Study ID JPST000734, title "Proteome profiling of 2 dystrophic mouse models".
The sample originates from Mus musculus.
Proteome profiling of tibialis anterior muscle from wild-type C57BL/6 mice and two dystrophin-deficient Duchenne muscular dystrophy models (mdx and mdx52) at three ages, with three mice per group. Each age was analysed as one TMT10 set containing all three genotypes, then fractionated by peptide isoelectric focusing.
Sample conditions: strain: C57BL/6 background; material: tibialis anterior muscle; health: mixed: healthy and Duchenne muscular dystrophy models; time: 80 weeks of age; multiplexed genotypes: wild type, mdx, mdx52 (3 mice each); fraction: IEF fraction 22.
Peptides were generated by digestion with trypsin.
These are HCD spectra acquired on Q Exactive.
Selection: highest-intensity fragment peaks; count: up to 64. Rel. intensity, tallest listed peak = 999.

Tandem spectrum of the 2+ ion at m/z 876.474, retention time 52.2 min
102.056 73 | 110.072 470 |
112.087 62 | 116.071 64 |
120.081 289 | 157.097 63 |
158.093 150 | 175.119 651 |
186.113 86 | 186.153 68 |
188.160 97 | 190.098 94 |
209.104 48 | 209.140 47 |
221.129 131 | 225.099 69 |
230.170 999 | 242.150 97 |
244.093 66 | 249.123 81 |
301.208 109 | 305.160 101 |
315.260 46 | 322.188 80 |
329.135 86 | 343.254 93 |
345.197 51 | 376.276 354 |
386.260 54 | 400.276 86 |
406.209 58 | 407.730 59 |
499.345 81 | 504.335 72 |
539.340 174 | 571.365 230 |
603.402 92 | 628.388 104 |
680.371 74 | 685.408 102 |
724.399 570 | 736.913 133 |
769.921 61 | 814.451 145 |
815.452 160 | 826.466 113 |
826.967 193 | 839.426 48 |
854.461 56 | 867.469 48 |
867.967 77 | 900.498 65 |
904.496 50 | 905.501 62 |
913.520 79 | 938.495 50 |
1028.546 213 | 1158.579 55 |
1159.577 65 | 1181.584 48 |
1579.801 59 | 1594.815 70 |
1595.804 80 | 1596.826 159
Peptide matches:
1) (tmt)-IK(succ)NEVDSTLTFR (strong)
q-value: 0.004
From protein: Succinate dehydrogenase [ubiquinone] iron-sulfur subunit, mitochondrial (Sdhb, Q9CQA3)
Position in protein: 81-92
Precursor neutral mass: 1750.933 Da
Matched peaks:
102.056 73 <imm. E> | 110.072 470 <?> |
112.087 62 <imm. R-NH3> | 116.071 64 <?> |
120.081 289 <imm. F> | 157.097 63 <?> |
158.093 150 <y1-NH3+> | 175.119 651 <y1+> |
186.113 86 <?> | 186.153 68 <?> |
188.160 97 <?> | 190.098 94 <?> |
209.104 48 <?> | 209.140 47 <?> |
221.129 131 <?> | 225.099 69 <?> |
230.170 999 <cleaved tag> | 242.150 97 <?> |
244.093 66 <?> | 249.123 81 <?> |
301.208 109 <?> | 305.160 101 <y2-NH3+> |
315.260 46 <a1+> | 322.188 80 <y2+> |
329.135 86 <?> | 343.254 93 <b1+> |
345.197 51 <?> | 376.276 354 <?> |
386.260 54 <?> | 400.276 86 <?> |
406.209 58 <y3-NH3+> | 407.730 59 <?> |
499.345 81 <?> | 504.335 72 <?> |
539.340 174 <?> | 571.365 230 <b2+> |
603.402 92 <?> | 628.388 104 <?> |
680.371 74 <?> | 685.408 102 <b3+> |
724.399 570 <y6+> | 736.913 133 <?> |
769.921 61 <?> | 814.451 145 <b4+> |
815.452 160 <?> | 826.466 113 <?> |
826.967 193 <?> | 839.426 48 <y7+> |
854.461 56 <?> | 867.469 48 <parent-H2O++> |
867.967 77 <parent-NH3++> | 900.498 65 <?> |
904.496 50 <?> | 905.501 62 <?> |
913.520 79 <b5+> | 938.495 50 <y8+> |
1028.546 213 <b6+> | 1158.579 55 <?> |
1159.577 65 <?> | 1181.584 48 <y10+> |
1579.801 59 <?> | 1594.815 70 <?> |
1595.804 80 <?> | 1596.826 159 <?>